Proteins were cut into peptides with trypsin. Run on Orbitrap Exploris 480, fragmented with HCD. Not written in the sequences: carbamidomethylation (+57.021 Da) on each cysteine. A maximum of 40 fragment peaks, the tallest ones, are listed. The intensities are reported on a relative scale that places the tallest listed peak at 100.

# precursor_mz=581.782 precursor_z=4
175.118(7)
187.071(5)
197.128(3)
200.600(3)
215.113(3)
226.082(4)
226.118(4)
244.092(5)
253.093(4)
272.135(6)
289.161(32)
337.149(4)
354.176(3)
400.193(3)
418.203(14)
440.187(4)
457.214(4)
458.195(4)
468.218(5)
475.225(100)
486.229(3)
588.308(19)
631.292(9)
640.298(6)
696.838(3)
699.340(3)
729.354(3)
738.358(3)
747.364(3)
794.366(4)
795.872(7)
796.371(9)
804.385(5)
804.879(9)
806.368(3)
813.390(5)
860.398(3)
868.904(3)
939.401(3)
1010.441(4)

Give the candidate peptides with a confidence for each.
ENKNLADEIHDLTDQLGEGGR
How sure: 0.99
Other possibilities: none close

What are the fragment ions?
175.118 = y1; 289.161 = y3; 418.203 = y4; 475.225 = y5; 588.308 = y6; 244.092 = b2; 486.229 = b4; 640.298 = b11²⁺; 696.838 = b12²⁺; 747.364 = b13²⁺; 804.879 = b14²⁺; 868.904 = b15²⁺; 215.113 = y2-NH3; 272.135 = y3-NH3; 400.193 = y4-H2O; 200.600 = y4-H2O²⁺; 457.214 = y5-H2O; 458.195 = y5-NH3; 699.340 = y7-NH3; 813.390 = y8-H2O; 226.082 = b2-H2O; 354.176 = b3-H2O; 468.218 = b4-H2O; 631.292 = b11-H2O²⁺; 738.358 = b13-H2O²⁺; 795.872 = b14-H2O²⁺; 860.398 = b15-NH3²⁺; 187.071 = int AD; 253.093 = int HD; 796.371 = b14-H2O²⁺ M+1

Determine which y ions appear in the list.
y1, y3, y4, y5 and y6.

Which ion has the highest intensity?
The ion y5 accounts for m/z 475.225: the last 5 residues (GEGGR), charge 1+.